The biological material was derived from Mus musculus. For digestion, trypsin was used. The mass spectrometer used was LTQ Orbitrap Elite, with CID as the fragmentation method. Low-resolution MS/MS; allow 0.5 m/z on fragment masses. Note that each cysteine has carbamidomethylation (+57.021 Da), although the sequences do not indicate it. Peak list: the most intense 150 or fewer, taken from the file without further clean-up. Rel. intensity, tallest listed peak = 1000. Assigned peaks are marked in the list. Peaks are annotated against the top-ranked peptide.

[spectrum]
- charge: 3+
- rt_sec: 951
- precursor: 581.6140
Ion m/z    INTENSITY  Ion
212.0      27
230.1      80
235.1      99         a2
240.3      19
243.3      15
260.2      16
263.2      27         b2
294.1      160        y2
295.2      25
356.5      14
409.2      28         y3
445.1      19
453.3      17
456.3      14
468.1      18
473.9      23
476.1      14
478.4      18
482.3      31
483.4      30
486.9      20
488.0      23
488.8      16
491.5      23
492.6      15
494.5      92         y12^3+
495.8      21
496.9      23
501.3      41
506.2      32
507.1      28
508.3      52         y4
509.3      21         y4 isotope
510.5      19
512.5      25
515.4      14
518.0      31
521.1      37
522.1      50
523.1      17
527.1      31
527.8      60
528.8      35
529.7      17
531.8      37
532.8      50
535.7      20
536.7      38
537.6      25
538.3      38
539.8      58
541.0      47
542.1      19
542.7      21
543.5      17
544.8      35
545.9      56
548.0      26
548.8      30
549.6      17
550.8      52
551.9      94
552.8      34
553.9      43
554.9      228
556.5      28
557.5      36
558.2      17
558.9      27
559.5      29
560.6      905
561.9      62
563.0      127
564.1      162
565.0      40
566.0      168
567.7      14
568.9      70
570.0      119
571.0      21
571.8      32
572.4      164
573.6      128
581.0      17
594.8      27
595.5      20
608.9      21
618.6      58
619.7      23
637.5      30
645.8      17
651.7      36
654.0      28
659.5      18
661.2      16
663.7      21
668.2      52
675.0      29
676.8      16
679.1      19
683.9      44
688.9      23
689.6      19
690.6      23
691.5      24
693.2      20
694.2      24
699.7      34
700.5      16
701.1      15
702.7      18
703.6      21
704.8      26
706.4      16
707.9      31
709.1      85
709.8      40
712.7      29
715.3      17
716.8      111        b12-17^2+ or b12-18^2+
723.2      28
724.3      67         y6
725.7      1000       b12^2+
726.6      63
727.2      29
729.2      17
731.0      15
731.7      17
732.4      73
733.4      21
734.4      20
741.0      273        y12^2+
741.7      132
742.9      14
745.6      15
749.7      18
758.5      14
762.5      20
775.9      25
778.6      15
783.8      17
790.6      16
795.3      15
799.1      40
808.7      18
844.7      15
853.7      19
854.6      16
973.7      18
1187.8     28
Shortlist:
- YVNKKEQESEVDM[+15.9949]K (confident)
Modified residues: oxidation on M13
Formula: C73H119N19O28S
Calculated monoisotopic mass: 1741.8193 Da
Backbone bonds with an ion: 5 of 13
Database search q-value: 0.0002
Protein's organism: Mus musculus
Measured neutral mass: 1741.820 Da
Order taken from the database: Y1-V2, N3-E8, S9-E10, M13-K14